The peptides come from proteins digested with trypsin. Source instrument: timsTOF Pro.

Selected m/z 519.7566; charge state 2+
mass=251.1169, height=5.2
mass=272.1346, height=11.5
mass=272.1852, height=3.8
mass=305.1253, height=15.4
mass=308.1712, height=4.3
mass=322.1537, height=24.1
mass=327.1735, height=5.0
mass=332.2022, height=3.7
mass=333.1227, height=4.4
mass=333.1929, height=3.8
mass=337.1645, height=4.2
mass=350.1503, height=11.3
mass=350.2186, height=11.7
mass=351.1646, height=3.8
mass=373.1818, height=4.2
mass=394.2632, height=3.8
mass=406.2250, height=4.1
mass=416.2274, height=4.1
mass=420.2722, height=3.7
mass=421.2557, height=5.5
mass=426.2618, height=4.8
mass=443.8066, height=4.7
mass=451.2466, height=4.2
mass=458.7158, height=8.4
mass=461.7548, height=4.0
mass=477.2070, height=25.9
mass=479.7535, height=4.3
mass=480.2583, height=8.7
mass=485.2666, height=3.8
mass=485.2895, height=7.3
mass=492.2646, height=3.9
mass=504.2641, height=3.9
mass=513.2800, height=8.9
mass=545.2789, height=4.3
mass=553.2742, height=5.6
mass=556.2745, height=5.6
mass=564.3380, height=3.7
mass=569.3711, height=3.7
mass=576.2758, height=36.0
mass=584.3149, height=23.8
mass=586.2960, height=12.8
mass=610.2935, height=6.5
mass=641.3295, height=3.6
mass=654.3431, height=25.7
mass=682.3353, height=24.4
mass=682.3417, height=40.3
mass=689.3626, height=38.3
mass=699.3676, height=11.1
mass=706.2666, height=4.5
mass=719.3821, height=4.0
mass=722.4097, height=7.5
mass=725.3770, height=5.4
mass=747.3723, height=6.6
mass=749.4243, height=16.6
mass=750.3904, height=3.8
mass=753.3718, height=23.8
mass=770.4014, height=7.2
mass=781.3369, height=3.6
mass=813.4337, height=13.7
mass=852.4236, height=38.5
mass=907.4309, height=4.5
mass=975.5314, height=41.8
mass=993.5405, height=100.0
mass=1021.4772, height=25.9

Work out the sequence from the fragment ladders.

From precursor m/z 519.7566 and charge 2+, the neutral mass comes to 1037.499 Da.

We read the y series from the C-terminus, starting from water plus a proton (19.018):
y? 477.2070: +458.1892 = a gap that this step does not resolve
y? 576.2758: +99.0688 = V
y? 689.3626: +113.0868 = L/I
y? 852.4236: +163.0610 = Y
Delta (MH+ - last y): 186.08 = W

b ladder as read from the N-terminus, with a proton (1.007) as the base:
b2 350.1503: +349.1430 = possibly W + Y
b? 699.3676: +349.2173 = a gap that this step does not resolve
b? 770.4014: +71.0338 = A
Remainder from the last b ion to MH+ minus water: 250.09 = possibly S + Y

Joining the ladders at b 699.3676 and y 477.2070: 137.06 = H

These steps get as far as WYLVHA[250.09 Da], leaving the gaps open. L stands for leucine or isoleucine, which have the same mass.

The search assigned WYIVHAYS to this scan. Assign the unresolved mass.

250.09 Da is YS, whose residues add up to 250.095.
Whole peptide: calculated 1037.497 Da, measured 1037.499.

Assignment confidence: firm
Explained peaks:
mz,ion
852.42,y(7)
689.36,y(6)
576.28,y(5)
477.21,y(4)
322.15,a(2)
350.22,int IVH
350.15,b(2)
699.37,b(5)
513.28,int YIVH
770.40,b(6)
421.26,int IVHA
308.17,int VHA